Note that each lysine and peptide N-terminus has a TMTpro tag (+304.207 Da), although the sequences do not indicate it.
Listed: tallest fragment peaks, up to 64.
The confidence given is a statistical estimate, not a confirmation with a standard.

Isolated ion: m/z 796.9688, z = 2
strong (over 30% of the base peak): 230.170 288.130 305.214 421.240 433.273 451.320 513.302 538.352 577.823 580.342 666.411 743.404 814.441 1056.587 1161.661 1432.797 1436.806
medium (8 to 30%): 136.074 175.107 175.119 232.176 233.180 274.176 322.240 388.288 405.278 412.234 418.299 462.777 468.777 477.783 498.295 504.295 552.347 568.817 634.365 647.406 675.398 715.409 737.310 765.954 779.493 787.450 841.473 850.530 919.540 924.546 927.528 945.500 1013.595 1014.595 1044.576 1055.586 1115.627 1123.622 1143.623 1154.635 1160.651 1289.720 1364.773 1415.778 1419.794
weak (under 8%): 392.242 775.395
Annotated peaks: 433.273 (b1); 451.320 (y1); 305.214 (cleaved tag); 814.441 (b4); 538.352 (y2); 580.342 (b2); 743.404 (b3); 666.411 (y3); 927.528 (b5); 779.493 (y4); 498.295 (y6-H2O++); 405.278 (a1); 850.530 (y5); 552.347 (a2); 1055.586 (b6); 715.409 (a3); 136.074 (Imm-Y); 1013.595 (y6)
Sequences that fit:
* QFYALQSK - 99%
Calculated mass: 1591.9219 Da | Mass error: +0.7 ppm | Intensity explained: 40% | Bonds covered: 7 of 7 | Protein's organism: Mus musculus | Order not fixed by the main ion series: none

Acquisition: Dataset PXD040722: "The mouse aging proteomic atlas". Material from Mus musculus was analysed. Experimental condition: strain: C57BL/6J; genotype: wild type; mixed in run: ages 6, 15, 24 and 30 months. Enzyme: trypsin. MS/MS acquired on Orbitrap Fusion Lumos.